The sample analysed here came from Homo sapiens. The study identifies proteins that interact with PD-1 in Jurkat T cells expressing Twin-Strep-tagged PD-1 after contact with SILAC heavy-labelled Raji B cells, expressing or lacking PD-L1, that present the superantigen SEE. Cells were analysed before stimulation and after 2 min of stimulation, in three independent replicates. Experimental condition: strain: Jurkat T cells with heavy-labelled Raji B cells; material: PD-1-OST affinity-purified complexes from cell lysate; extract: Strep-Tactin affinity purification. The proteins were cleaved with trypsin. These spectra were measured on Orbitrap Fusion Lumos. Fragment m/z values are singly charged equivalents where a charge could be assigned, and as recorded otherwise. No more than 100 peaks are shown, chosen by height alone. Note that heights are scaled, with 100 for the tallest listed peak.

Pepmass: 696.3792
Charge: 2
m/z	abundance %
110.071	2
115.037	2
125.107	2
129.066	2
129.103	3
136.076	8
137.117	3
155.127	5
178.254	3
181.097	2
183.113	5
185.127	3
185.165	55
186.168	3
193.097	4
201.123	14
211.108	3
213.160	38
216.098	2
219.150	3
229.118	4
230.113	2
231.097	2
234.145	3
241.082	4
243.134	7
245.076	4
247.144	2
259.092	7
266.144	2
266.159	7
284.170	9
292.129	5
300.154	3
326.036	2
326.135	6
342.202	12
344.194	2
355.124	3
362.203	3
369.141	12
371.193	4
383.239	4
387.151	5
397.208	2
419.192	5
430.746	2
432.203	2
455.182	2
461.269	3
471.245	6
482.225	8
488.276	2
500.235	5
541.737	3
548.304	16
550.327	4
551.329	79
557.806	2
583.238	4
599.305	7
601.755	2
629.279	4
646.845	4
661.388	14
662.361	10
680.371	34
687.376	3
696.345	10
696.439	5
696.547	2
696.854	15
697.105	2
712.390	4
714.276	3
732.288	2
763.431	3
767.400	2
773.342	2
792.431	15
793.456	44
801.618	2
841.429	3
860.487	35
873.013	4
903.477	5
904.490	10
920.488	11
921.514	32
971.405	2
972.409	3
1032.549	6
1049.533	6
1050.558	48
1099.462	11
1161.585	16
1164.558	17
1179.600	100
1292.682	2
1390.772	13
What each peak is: 137.117 y1-18, 155.127 y1, 185.165 a2, 186.168 a2 isotope, 201.123 internal-VE-28, 211.108 internal-VE-18, 213.160 b2, 229.118 internal-VE, 231.097 internal-EE-28, 241.082 internal-EE-18, 243.134 internal-IE, 259.092 internal-EE, 266.159 y2-18, 284.170 y2, 300.154 internal-AVE, 342.202 b3, 369.141 internal-EEQ-18, 371.193 internal-EQL, 383.239 y3, 387.151 internal-EEQ, 397.208 internal-EPAV, 471.245 b4, 500.235 internal-IEEQ, 551.329 y5, 599.305 b5, 646.845 y11^2, 662.361 y6-18, 680.371 y6, 687.376 precursor-18^2, 712.390 b6, 793.456 y7, 841.429 b7, 904.490 y8-17, 921.514 y8, 1032.549 y9-18, 1050.558 y9, 1161.585 y10-18, 1179.600 y10, 1292.682 y11
What it could be:
* VIEEQLEPAVEK[+8.0142] (confidence 99%)
Modifications: a heavy SILAC label on K12 | Theoretical neutral mass: 1390.7435 Da | Bonds covered: 10 of 11 | Taxon: Homo sapiens | Order taken from the database: P8-A9